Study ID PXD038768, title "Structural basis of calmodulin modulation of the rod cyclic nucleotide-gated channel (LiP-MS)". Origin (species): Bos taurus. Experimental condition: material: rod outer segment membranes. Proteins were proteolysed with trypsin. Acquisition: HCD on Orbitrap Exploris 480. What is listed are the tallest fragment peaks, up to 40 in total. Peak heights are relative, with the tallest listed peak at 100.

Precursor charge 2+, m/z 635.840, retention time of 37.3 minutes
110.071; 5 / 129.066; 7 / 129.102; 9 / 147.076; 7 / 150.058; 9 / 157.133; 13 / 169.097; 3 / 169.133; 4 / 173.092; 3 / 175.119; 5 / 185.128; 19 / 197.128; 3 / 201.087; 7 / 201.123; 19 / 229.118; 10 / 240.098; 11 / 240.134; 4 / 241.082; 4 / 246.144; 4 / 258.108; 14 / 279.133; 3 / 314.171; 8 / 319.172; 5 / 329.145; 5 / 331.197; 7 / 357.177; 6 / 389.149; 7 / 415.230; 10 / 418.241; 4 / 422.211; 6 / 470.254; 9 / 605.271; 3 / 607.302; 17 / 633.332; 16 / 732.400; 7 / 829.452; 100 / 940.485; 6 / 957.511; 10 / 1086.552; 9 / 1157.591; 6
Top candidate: IAEQPVSQVGSR (confidence 99%)
Explained intensity: 68%; Bonds covered: 9 of 11; Residues whose order the peaks leave open: S7-Q8, G10-S11
What each peak is:
110.071; 5 "unknown" / 129.066; 7 "unknown" / 129.102; 9 "unknown" / 147.076; 7 "unknown" / 150.058; 9 "unknown" / 157.133; 13 "a2" / 169.097; 3 "unknown" / 169.133; 4 "int(PV-CO)" / 173.092; 3 "int(AE-CO)" / 175.119; 5 "y1" / 185.128; 19 "b2" / 197.128; 3 "int(PV)" / 201.087; 7 "int(AE)" / 201.123; 19 "unknown" / 229.118; 10 "unknown" / 240.098; 11 "int(EQ-H2O)" / 240.134; 4 "unknown" / 241.082; 4 "unknown" / 246.144; 4 "unknown" / 258.108; 14 "int(EQ)" / 279.133; 3 "unknown" / 314.171; 8 "b3" / 319.172; 5 "y3" / 329.145; 5 "int(AEQ)" / 331.197; 7 "unknown" / 357.177; 6 "unknown" / 389.149; 7 "unknown" / 415.230; 10 "y8++" / 418.241; 4 "y4" / 422.211; 6 "unknown" / 470.254; 9 "y9-H2O++" / 605.271; 3 "unknown" / 607.302; 17 "unknown" / 633.332; 16 "y6" / 732.400; 7 "y7" / 829.452; 100 "y8" / 940.485; 6 "y9-NH3" / 957.511; 10 "y9" / 1086.552; 9 "y10" / 1157.591; 6 "y11"